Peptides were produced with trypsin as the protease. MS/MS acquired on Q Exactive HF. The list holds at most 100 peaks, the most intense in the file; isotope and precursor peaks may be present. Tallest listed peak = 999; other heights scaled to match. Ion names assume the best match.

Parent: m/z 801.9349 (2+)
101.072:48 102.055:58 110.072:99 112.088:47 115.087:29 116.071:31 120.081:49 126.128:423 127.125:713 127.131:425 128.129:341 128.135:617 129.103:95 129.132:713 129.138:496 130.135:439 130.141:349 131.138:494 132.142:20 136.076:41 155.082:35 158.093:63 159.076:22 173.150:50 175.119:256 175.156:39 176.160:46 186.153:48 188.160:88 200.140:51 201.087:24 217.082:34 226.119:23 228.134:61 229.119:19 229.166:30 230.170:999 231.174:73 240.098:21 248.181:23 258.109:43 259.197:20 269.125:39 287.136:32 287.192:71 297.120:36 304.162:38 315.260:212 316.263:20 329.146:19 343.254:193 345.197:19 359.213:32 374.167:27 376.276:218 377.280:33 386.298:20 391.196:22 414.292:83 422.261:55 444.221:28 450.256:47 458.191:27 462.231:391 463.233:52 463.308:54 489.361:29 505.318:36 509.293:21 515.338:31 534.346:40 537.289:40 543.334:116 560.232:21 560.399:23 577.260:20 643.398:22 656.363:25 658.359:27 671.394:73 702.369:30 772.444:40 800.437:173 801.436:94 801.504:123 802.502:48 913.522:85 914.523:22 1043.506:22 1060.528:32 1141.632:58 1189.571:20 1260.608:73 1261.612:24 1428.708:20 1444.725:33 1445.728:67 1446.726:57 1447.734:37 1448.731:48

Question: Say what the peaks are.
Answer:
- 175.12: y1 +R
- 304.16: y2 +E
- 391.20: y3 +S
- 462.23: y4 +A
- 577.26: y5 +D
- 1060.53: y9
- 1189.57: y10 +E
- 1260.61: y11 +A
- 343.25: b1 +[+229.1629]-I
- 414.29: b2 +A
- 543.33: b3 +E
- 671.39: b4 +Q
- 913.52: b6 +EL
- 1141.63: b8 +LD
- 158.09: y1-NH3
- 287.14: y2-NH3
- 374.17: y3-NH3
- 444.22: y4-H2O
- 560.23: y5-NH3
- 1043.51: y9-NH3
- 315.26: a1
- 386.30: a2
- 515.34: a3
- 643.40: a4
- 329.15: int AEQ
- 458.19: int AEQE
- 101.07: Q immonium
- 102.06: E immonium
- 112.09: R-NH3 immonium
- 230.17: whole tag
- 126.13: reporter ion
- 127.13: reporter ion
- 127.13: reporter ion
- 128.13: reporter ion
- 128.14: reporter ion
- 129.13: reporter ion
- 129.14: reporter ion
- 130.14: reporter ion
- 130.14: reporter ion
- 131.14: reporter ion
- 132.14: reporter ion iso1
- 231.17: whole tag iso1
- 316.26: a1 iso1
- 463.23: y4 iso1
- 914.52: b6 iso1
- 1261.61: y11 iso1

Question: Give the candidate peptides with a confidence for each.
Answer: [+229.1629]-IAEQELLDASER, very high, 99%

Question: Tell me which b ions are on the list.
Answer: b1, b2, b3, b4, b6 and b8.

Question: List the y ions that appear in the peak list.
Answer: y1, y2, y3, y4, y5, y9, y10 and y11.